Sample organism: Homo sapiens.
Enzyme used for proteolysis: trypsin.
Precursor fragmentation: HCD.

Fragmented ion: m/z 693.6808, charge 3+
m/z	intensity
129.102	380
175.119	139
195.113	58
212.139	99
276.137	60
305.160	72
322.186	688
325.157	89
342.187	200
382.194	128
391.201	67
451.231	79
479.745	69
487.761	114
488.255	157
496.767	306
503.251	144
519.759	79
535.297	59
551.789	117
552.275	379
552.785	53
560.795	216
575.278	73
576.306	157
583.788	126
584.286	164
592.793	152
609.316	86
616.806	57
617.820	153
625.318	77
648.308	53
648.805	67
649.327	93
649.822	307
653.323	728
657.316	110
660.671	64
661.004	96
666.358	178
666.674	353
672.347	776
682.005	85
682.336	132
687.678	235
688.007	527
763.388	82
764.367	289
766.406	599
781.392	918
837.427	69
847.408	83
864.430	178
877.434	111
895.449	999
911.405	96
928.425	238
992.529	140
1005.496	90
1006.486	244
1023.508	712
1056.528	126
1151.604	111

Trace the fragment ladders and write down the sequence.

The precursor's neutral mass is 2078.021 Da, given m/z 693.6808 and charge 3+.

y ions in order from the C-terminus, measured from water plus a proton (19.018):
y1 175.119: +156.101 = R
y2 322.186: +147.067 = F
y3 451.231: +129.045 = E
y4 552.275: +101.044 = T
y5 653.323: +101.048 = T
y6 766.406: +113.083 = L/I
y7 895.449: +129.043 = E
y8 1023.508: +128.059 = Q
y9 1151.604: +128.096 = K
Step from the last y ion to MH+: 927.42 = a gap of unknown composition

b series from the N-terminal end, starting value H+ (1.007):
b(n) 342.187: +341.180 = a gap of unknown composition
b(n) 666.358: +324.171 = a gap of unknown composition
b(n) 781.392: +115.034 = D
b(n) 928.425: +147.033 = M(+15.99)
b(n) 1056.528: +128.103 = K

Result: (341.180 Da)(324.171 Da)DM[+15.9949]KQELTTEFR, incomplete where a mass is shown. I and L are not distinguished.

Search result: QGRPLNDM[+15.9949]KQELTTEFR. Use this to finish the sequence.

341.180 = QGR (calculated 341.181)
324.171 = PLN (calculated 324.180)
Calculated mass 2078.021 Da; observed 2078.021 Da.

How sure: very high
Ions assigned:
175.119	y(1)
276.137	int M[+15.9949]K
305.160	y(2)-NH3
322.186	y(2)
325.157	b(3)-NH3
342.187	b(3)
382.194	b(7)-H2O++
391.201	b(7)++
451.231	y(3)
503.251	y(8)-H2O++
519.759	b(9)-H2O++
535.297	b(5)-NH3
552.275	y(4)
576.306	y(9)++
583.788	b(10)-H2O++
584.286	b(10)-NH3++
592.793	b(10)++
617.820	y(10)-CH4SO++
648.308	b(11)-H2O++
648.805	b(11)-NH3++
649.822	y(10)++
653.323	y(5)
657.316	b(11)++
666.358	b(6)
672.347	p-CH4SO+++
687.678	p-H2O+++
688.007	p-NH3+++
763.388	b(7)-H2O
766.406	y(6)
781.392	b(7)
864.430	b(8)-CH4SO
877.434	y(7)-H2O
895.449	y(7)
911.405	b(8)-NH3
928.425	b(8)
992.529	b(9)-CH4SO
1005.496	y(8)-H2O
1006.486	y(8)-NH3
1023.508	y(8)
1056.528	b(9)
1151.604	y(9)